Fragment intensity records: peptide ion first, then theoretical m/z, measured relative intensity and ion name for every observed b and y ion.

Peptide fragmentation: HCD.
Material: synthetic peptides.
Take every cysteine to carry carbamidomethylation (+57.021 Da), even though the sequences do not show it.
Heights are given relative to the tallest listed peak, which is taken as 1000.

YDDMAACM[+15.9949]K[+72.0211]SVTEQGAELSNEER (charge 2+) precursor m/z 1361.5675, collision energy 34
[1362.613,1000] [y12] [1004.464,835] [y9] [394.124,589] [b3] [1548.714,556] [y14] [634.279,547] [y5]
[747.363,472] [y6] [1132.523,445] [y10] [304.162,374] [y2] [876.406,355] [y7] [1261.566,336] [y11]
[175.119,319] [y1] [1461.682,306] [y13] [1748.830,260] [y15] [547.247,212] [y4] [947.443,179] [y8]
[433.204,153] [y3] [667.239,132] [b6] [279.098,109] [b2] [596.202,79] [b5] [948.436,59] [y16++]
[525.165,50] [b4]

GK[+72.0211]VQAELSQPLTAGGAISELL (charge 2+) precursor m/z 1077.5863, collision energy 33
[258.145,1000] [b2] [357.213,387] [b3] [245.186,332] [y2] [685.352,311] [b6] [798.436,241] [b7]
[885.468,182] [b8] [556.309,167] [b5] [1013.526,162] [b9] [485.272,145] [b4] [1141.646,141] [y12]
[132.102,73] [y1]

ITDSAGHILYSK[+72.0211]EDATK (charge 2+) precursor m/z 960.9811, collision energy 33
[1126.563,1000] [y9] [682.315,781] [b7] [1013.479,629] [y8] [795.400,598] [b8] [1239.647,551] [y10]
[850.415,410] [y7] [908.484,371] [b9] [248.160,329] [y2] [319.198,289] [y3] [434.225,278] [y4]
[1433.727,254] [y12] [1071.547,237] [b10] [796.402,235] [y14++] [147.113,214] [y1] [1376.706,187] [y11]
[563.267,180] [y5] [904.439,180] [y16++] [763.383,146] [y6] [1602.765,119] [b14] [853.915,117] [y15++]
[688.856,115] [y11++] [215.139,105] [b2] [417.198,104] [b4] [545.257,96] [b6] [1158.579,95] [b11]
[717.367,86] [y12++] [330.166,78] [b3] [1504.764,74] [y13] [1487.738,73] [b13] [1673.802,73] [b15]
[1706.823,68] [y15] [1358.695,61] [b12] [752.886,53] [y13++] [1591.796,44] [y14] [1774.849,31] [b16]
[679.851,26] [b12++] [488.235,21] [b5] [1807.871,18] [y16] [398.203,9] [b8++]

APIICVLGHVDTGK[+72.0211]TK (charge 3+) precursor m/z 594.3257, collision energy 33
[1014.521,1000] [y9] [169.097,995] [b2] [721.373,880] [y6] [820.441,680] [y7] [1127.605,671] [y10]
[606.346,542] [y5] [282.181,538] [b3] [957.500,381] [y8] [564.306,379] [y10++] [613.841,349] [y11++]
[147.113,334] [y1] [507.764,291] [y9++] [479.254,289] [y8++] [248.160,287] [y2] [1226.674,270] [y11]
[395.265,187] [b4] [505.298,177] [y4] [448.277,69] [y3] [824.470,23] [b8] [361.190,23] [y6++]

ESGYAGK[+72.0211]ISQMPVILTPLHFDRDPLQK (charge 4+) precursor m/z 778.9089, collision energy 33
[945.036,1000] [y16++] [485.308,461] [y4] [846.975,450] [y14++] [1365.727,439] [y11] [683.367,301] [y11++]
[790.433,274] [y13++] [765.341,251] [b7] [733.891,218] [y12++] [878.425,196] [b8] [896.509,165] [y15++]
[1466.775,144] [y12] [1018.532,130] [y8] [1010.556,127] [y17++] [1155.591,125] [y9] [1093.516,114] [b10]
[1118.101,97] [y19++] [630.360,91] [y16+++] [756.436,90] [y6] [147.113,86] [y1] [275.171,83] [y2]
[1579.859,74] [y13] [1174.643,69] [y20++] [578.299,61] [y9++] [871.463,52] [y7] [1224.557,51] [b11]
[383.174,43] [b7++] [274.103,39] [b3] [965.457,39] [b9] [1268.675,35] [y10] [508.204,31] [b5]
[388.255,30] [y3] [217.082,29] [b2] [439.716,28] [b8++] [437.167,26] [b4] [483.232,22] [b9++]
[1074.585,20] [y18++] [783.431,20] [y20+++] [634.841,19] [y10++] [612.782,17] [b11++] [565.225,13] [b6]

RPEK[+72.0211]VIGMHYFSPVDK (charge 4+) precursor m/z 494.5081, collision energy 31
[583.320,1000] [b4] [254.161,777] [b2] [590.776,634] [y10++] [647.318,567] [y11++] [496.745,438] [y8++]
[147.113,418] [y1] [292.164,416] [b4++] [682.388,374] [b5] [262.140,371] [y2] [458.261,371] [y4]
[696.853,271] [y12++] [383.204,263] [b3] [692.361,234] [y6] [855.425,230] [y7] [195.111,202] [b4+++]
[562.266,171] [y9++] [992.484,122] [y8] [545.293,113] [y5] [341.698,83] [b5++] [229.634,61] [y4++]
[398.240,38] [b6++] [642.332,29] [b10++] [228.134,28] [b5+++] [428.216,23] [y7++] [492.271,21] [b8++]
[1123.524,20] [y9] [361.208,15] [y3] [1180.546,12] [y10] [852.494,11] [b7] [394.187,10] [y10+++]
[1120.593,7] [b9] [715.866,4] [b11++]

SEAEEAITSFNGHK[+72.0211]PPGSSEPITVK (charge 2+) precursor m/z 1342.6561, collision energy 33
[1111.599,1000] [y11] [557.366,469] [y5] [347.229,280] [y3] [617.241,227] [b6] [1573.713,173] [b14]
[217.082,167] [b2] [1014.547,145] [y10] [1373.597,141] [b13] [147.113,134] [y1] [288.119,115] [b3]
[417.162,115] [b4] [1311.715,85] [y12] [831.373,75] [b8] [730.325,69] [b7] [546.204,67] [b5]
[246.181,50] [y2] [773.440,48] [y7]

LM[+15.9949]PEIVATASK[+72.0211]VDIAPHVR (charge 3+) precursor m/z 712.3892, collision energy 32
[807.447,1000] [y7] [508.299,895] [y4] [261.127,744] [b2] [906.516,712] [y8] [579.336,571] [y5]
[175.119,563] [y1] [692.420,401] [y6] [254.653,225] [y4++] [1193.664,224] [y10] [487.222,186] [b4]
[938.020,177] [y17++] [1436.786,166] [y13] [699.375,164] [b6] [1264.701,121] [y11] [274.187,120] [y2]
[404.227,108] [y7++] [889.494,107] [y16++] [1106.632,100] [y9] [597.336,78] [y10++] [615.326,71] [b11++]
[942.496,71] [b9] [824.973,70] [y15++] [632.854,68] [y11++] [1535.854,67] [y14] [453.761,63] [y8++]
[1029.529,63] [b10] [553.819,58] [y9++] [683.378,52] [y12++] [1365.749,45] [y12] [346.714,43] [y6++]
[206.127,43] [y3++] [1011.538,34] [y18++] [718.896,32] [y13++] [770.412,16] [b7] [931.490,14] [b17++]

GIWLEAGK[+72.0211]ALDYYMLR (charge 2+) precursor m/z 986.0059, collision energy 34
[1301.656,1000] [y10] [1372.693,968] [y11] [745.370,861] [y5] [1044.518,740] [y8] [1501.736,727] [y12]
[357.192,620] [b3] [973.481,417] [y7] [1244.634,320] [y9] [175.119,319] [y1] [860.397,289] [y6]
[1614.820,257] [y13] [582.307,137] [y4] [419.243,128] [y3] [288.203,115] [y2] [470.276,105] [b4]
[171.113,83] [b2] [599.319,66] [b5] [670.356,58] [b6] [927.493,53] [b8] [727.377,38] [b7]
[1800.899,30] [y14] [957.495,23] [y15++]

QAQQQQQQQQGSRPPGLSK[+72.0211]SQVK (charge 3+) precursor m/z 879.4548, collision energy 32
[706.896,1000] [y13++] [898.984,824] [y16++] [770.926,494] [y14++] [1091.072,445] [y19++] [1219.131,427] [y21++]
[1027.043,380] [y18++] [200.103,371] [b2] [1155.101,353] [y20++] [328.162,347] [b3] [963.014,328] [y17++]
[712.337,294] [b6] [456.220,245] [b4] [1412.786,223] [y13] [988.488,179] [b18++] [1254.649,177] [y22++]
[556.819,165] [y10++] [147.113,146] [y1] [748.420,125] [y6] [1112.631,107] [y10] [246.181,105] [y2]
[374.240,74] [y3] [461.272,69] [y4] [918.525,66] [y8] [840.396,62] [b7] [1524.726,61] [b13]
[1540.844,42] [y14] [678.386,35] [y12++]